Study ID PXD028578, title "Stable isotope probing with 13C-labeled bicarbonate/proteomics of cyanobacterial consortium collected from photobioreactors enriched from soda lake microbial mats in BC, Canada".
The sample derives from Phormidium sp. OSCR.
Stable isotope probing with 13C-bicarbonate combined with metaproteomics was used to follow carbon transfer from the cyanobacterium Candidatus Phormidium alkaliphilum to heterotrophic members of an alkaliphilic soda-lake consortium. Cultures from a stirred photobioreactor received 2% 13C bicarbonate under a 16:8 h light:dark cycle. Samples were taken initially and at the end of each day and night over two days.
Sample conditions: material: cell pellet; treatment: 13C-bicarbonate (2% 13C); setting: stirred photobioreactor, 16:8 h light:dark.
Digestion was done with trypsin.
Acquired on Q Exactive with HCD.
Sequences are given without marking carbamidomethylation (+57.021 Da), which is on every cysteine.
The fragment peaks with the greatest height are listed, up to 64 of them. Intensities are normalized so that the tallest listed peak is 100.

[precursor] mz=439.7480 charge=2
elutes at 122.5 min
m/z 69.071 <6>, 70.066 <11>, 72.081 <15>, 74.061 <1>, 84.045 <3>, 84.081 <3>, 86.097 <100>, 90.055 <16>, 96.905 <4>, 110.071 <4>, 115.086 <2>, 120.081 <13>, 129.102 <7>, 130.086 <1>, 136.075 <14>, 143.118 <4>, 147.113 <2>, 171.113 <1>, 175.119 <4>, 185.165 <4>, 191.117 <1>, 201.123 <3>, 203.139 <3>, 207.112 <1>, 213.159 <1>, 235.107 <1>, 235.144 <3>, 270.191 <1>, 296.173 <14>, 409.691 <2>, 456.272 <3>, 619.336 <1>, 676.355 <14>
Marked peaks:
* 90.055 = y1 +A
* 203.139 = y2 +I
* 270.191 = b2 +RI
* 456.272 = b3 +W
* 619.336 = b4 +Y
* 676.355 = b5 +G
* 143.118 = internal-GI-CO
* 171.113 = internal-GI
* 86.097 = L/I immonium
* 136.075 = Y immonium
Leading candidate: RIWYGIA (confidence 45%); else RLWYGIA (confidence 45%)
The I/L forms fit the peaks equally well.
Neutral mass: 877.481 Da